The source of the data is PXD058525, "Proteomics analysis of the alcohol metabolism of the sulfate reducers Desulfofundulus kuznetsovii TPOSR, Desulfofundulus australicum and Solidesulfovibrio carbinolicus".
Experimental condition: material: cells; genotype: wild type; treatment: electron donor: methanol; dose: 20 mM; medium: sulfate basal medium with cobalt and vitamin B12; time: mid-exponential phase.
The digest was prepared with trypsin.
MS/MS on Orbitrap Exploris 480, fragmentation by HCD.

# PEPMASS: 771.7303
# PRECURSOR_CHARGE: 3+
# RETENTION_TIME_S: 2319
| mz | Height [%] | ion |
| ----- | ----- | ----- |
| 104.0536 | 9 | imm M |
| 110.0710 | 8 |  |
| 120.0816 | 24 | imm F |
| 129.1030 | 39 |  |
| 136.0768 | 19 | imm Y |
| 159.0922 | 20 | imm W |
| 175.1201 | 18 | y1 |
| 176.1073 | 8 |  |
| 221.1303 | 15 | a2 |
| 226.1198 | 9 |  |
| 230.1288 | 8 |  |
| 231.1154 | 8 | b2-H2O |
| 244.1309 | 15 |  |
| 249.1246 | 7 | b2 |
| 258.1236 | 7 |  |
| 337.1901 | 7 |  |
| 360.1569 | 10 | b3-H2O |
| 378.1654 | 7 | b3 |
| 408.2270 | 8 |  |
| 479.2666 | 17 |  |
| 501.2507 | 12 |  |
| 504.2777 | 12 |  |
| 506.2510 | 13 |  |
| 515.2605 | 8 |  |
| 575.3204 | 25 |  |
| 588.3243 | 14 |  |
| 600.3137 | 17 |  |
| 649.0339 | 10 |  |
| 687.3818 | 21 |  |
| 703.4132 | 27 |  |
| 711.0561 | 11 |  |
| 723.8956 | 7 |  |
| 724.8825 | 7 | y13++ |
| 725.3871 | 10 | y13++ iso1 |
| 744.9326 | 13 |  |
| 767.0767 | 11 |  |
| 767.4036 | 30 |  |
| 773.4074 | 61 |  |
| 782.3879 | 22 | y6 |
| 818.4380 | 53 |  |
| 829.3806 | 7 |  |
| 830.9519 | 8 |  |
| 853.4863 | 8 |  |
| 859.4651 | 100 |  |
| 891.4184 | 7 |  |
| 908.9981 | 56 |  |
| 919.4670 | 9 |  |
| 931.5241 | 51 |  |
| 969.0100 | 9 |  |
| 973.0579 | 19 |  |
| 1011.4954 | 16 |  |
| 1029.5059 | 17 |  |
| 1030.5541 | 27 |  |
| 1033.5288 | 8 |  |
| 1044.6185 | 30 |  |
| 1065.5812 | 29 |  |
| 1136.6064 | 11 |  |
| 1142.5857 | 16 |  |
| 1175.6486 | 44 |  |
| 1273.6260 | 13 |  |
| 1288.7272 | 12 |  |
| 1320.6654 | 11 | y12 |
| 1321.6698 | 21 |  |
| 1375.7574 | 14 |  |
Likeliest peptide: FTEVTTWKGPVDAVYMEALR
Confidence: 90%
PTMs: none
Formula: C106H161N25O31S
Theoretical neutral mass: 2312.1511 Da
Bonds covered: 6 of 19